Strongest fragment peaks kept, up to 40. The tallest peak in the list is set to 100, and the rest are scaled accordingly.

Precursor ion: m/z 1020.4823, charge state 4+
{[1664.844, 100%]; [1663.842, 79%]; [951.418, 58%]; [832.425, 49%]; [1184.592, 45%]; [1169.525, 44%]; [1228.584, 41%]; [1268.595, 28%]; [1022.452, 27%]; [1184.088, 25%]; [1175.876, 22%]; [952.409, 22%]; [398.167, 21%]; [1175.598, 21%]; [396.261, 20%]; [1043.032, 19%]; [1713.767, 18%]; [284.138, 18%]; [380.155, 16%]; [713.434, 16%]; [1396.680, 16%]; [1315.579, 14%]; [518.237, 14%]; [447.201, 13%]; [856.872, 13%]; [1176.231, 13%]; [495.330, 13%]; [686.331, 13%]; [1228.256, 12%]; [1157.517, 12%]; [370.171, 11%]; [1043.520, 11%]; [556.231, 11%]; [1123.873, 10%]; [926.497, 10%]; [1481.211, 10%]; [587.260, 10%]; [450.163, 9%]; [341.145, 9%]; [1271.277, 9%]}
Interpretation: GPN[+0.9840]GASAGVAAQHSQC[+57.0215]FAPWYASVPGLKVFAPYNSEDAR (about even, 55%); alternatively something else (about even, 45%)
What each peak is: 951.42 = y8, 1022.45 = y9, 1169.53 = y10, 1268.60 = y11, 1396.68 = y12, 1663.84 = y15, 832.43 = y15^2+, 1184.09 = y21^2+, 398.17 = b5, 556.23 = b7, 856.87 = b18^2+, 1043.52 = b31^3+, 1175.60 = y21-NH3^2+, 380.16 = b5-H2O, 370.17 = a5, 284.14 = int. PW, 341.15 = int. PN[+0.9840]GA, 396.26 = int. PGLK, 447.20 = int. PWY, 495.33 = int. PGLKV, 518.24 = int. APWY, 1184.59 = y21^2+ isotope, 1664.84 = y15 isotope

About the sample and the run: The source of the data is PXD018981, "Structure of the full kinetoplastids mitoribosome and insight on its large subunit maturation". Species in the dataset: Leishmania tarentolae and Trypanosoma cruzi cruzi. The digestion used trypsin. The spectra were recorded on Q Exactive.